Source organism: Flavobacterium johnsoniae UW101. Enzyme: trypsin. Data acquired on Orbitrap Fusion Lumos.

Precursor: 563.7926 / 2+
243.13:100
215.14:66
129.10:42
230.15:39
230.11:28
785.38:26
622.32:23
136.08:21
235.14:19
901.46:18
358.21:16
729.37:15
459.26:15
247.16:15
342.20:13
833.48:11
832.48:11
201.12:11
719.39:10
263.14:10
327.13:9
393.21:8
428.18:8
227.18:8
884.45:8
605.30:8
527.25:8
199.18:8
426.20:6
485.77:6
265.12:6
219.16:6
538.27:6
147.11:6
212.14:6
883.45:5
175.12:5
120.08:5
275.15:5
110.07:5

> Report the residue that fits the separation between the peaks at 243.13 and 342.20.
Delta = 99.07; match: valine (V) (residue mass 99.07).

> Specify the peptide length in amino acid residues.
9 residues long.

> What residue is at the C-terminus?
Asparagine [N].

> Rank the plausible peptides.
LEVYYTKPN (99%)

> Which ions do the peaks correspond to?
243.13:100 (b2)
215.14:66 (a2)
129.10:42 (n/a)
230.15:39 (TK internal)
230.11:28 (y2)
785.38:26 (y6)
622.32:23 (y5)
136.08:21 (imm. Y)
235.14:19 (VY-CO internal)
901.46:18 (n/a)
358.21:16 (y3)
729.37:15 (n/a)
459.26:15 (y4)
247.16:15 (n/a)
342.20:13 (b3)
833.48:11 (n/a)
832.48:11 (n/a)
201.12:11 (n/a)
719.39:10 (n/a)
263.14:10 (VY internal)
327.13:9 (YY internal)
393.21:8 (YTK internal)
428.18:8 (YYT internal)
227.18:8 (n/a)
884.45:8 (y7)
605.30:8 (y5-NH3)
527.25:8 (VYYT internal)
199.18:8 (n/a)
426.20:6 (VYY internal)
485.77:6 (n/a)
265.12:6 (YT internal)
219.16:6 (n/a)
538.27:6 (n/a)
147.11:6 (n/a)
212.14:6 (TK-H2O internal)
883.45:5 (n/a)
175.12:5 (n/a)
120.08:5 (n/a)
275.15:5 (n/a)
110.07:5 (n/a)

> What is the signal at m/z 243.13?
m/z 243.13 represents b2, namely the first 2 residues (LE), charge 1+.

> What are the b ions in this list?
b2 and b3.

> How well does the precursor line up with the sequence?
Taking 563.7926 as the calculated m/z, the error equals 0.0 ppm.

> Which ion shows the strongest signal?
The peak at m/z 243.13 belongs to b2, i.e. the first 2 residues (LE), charge 1+.